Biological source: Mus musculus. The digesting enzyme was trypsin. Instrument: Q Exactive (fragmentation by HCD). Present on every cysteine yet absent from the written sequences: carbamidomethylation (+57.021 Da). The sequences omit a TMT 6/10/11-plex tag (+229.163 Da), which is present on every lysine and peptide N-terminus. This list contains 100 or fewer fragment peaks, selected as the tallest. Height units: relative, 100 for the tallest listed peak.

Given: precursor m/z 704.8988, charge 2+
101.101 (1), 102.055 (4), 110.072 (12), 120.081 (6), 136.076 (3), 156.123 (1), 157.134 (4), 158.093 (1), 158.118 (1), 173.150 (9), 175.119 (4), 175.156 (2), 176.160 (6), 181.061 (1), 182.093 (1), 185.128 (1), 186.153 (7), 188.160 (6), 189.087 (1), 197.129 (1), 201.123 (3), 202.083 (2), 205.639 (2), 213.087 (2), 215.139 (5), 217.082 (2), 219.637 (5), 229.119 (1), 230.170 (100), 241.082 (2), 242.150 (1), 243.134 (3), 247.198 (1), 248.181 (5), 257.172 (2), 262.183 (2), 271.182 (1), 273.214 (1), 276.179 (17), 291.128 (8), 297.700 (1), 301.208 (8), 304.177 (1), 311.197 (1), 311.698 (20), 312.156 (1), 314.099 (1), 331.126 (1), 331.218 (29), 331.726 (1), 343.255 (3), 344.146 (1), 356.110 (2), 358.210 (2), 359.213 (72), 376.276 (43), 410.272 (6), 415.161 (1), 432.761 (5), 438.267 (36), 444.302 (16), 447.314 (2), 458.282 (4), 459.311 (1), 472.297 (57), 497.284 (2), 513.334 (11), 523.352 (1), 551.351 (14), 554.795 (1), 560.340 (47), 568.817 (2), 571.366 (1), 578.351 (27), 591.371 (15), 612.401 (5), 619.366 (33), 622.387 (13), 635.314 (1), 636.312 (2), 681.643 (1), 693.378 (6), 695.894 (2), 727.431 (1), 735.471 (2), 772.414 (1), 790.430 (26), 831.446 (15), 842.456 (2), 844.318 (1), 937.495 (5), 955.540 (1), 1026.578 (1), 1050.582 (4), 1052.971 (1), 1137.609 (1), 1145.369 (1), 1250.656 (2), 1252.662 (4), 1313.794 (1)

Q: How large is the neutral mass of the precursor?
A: 1407.783 Da = 2 × (m/z − 1.00728).

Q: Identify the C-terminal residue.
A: Lysine, written K.

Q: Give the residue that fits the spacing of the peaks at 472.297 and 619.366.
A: The gap equals 147.069 and corresponds to phenylalanine (F), which has a residue mass of 147.068.

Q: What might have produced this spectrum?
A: ELFPDW[Oxidation]K (prob. 0.90)

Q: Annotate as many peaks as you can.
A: imm(E) = 102.055 | imm(F) = 120.081 | internal PD = 213.087 | intact tag = 230.170 | a1 = 331.218 | b1 = 359.213 | y1 = 376.276 | internal PDW[Oxidation] = 415.161 | a2 = 444.302 | b2 = 472.297 | y2-H2O = 560.340 | y2 = 578.351 | a3 = 591.371 | b3 = 619.366 | y3 = 693.378 | prec-H2O²⁺ = 695.894 | y4-H2O = 772.414 | y4 = 790.430 | b5 = 831.446 | y5 = 937.495 | y6 = 1050.582

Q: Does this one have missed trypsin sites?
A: It has none.